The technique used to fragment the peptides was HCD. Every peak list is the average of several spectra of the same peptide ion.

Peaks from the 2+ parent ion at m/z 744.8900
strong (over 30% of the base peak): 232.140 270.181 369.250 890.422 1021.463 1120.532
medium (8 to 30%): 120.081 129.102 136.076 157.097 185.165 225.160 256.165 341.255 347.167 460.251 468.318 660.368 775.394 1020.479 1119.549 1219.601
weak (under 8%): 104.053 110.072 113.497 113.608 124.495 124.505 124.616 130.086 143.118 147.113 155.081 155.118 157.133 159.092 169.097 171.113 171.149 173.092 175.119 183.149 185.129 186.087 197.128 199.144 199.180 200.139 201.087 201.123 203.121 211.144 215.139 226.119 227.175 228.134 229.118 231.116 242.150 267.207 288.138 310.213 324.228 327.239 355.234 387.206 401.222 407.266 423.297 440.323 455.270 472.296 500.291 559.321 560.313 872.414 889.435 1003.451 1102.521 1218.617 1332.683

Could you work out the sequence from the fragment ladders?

Taking the precursor at m/z 744.8900 with its charge of 2+, we get a neutral mass of 1487.765 Da.

The y ions, taken from the C-terminus, build up from water plus a proton (19.018):
y1 175.119: +156.101 = R
y2 232.140: +57.021 = G
y3 347.167: +115.027 = D
y4 460.251: +113.084 = L/I
y5 559.321: +99.070 = V
y6 660.368: +101.047 = T
y7 775.394: +115.026 = D
y8 890.422: +115.028 = tentatively D
y9 1021.463: +131.041 = M
y10 1120.532: +99.069 = V
y11 1219.601: +99.069 = V
y12 1332.683: +113.082 = L/I
The last y ion falls 156.09 short of MH+, which corresponds to perhaps R, or G + V (order unknown)

Starting from a proton (1.007), the b series reads from the N-terminus:
b 157.097: +156.090 = perhaps R, or G + V (order unknown)
b 270.181: +113.084 = L/I
b 369.250: +99.069 = V
b 468.318: +99.068 = V

Reading, N- to C-terminus: (156.090 Da)LVVM(115.028 Da)DTVLDGR (unresolved stretches are given as masses). L stands for leucine or isoleucine, which have the same mass.

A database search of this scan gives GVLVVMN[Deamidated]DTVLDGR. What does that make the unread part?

156.090 Da is GV, whose residues add up to 156.090.
115.028 Da is N[Deamidated], whose residues add up to 115.027.
Calculated mass 1487.765 Da; observed 1487.765 Da.

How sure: firm
Identified fragments:
175.119,y1
232.140,y2
347.167,y3
460.251,y4
559.321,y5
660.368,y6
775.394,y7
890.422,y8
1021.463,y9
1120.532,y10
1219.601,y11
1332.683,y12
157.097,b2
270.181,b3
369.250,b4
468.318,b5
872.414,y8-H2O
1003.451,y9-H2O
1102.521,y10-H2O
129.102,a2
341.255,a4
440.323,a5
171.149,internal-VV-CO
199.144,internal-VV
201.123,internal-TV
203.121,internal-VM-CO
229.118,internal-LD
231.116,internal-VM
104.053,Imm-M